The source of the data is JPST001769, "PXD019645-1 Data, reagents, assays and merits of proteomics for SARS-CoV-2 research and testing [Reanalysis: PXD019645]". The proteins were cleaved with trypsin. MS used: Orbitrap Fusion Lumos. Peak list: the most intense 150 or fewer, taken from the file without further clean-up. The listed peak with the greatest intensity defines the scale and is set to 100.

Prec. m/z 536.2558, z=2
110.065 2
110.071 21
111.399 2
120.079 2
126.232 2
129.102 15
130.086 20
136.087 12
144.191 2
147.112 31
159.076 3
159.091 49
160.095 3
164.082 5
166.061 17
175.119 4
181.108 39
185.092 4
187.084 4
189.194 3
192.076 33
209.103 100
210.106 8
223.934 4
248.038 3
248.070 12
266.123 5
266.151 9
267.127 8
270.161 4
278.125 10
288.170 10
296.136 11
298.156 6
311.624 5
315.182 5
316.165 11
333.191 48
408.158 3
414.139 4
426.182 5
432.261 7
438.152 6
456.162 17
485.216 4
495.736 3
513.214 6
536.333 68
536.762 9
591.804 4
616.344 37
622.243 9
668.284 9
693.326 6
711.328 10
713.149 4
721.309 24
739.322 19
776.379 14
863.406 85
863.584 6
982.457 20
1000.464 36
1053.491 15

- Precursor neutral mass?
  The value is 1070.497 Da, the product of (m/z − 1.00728) and 2.

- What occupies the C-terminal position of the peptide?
  K (lysine).

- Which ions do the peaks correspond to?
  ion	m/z
y1 +K	147.112
y2 +W	333.191
y3 +V	432.261
y5 +PS	616.344
y6 +C[+57.0215]	776.379
y7 +S	863.406
y8 +H	1000.464
b2 +AH	209.103
b3 +S	296.136
b4 +C[+57.0215]	456.162
b7 +PSV	739.322
y1-H2O	129.102
y1-NH3	130.086
y2-H2O	315.182
y2-NH3	316.165
y8-H2O	982.457
b3-H2O	278.125
b4-H2O	438.152
b6-H2O	622.243
b6-H2O^2+	311.624
b7-H2O	721.309
a2	181.108
a7	711.328
internal-PS	185.092
internal-SC[+57.0215]	248.070
Imm-H	110.071
Imm-W	159.091
Imm-W iso1	160.095
b2 iso1	210.106

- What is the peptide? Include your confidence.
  {"AHSC[+57.0215]PSVWK": "99%"}

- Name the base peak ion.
  m/z 209.103: b2, the first 2 residues (AH), charge 1+.

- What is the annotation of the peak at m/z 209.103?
  The peak at m/z 209.103 is b2: the first 2 residues (AH), charge 1+.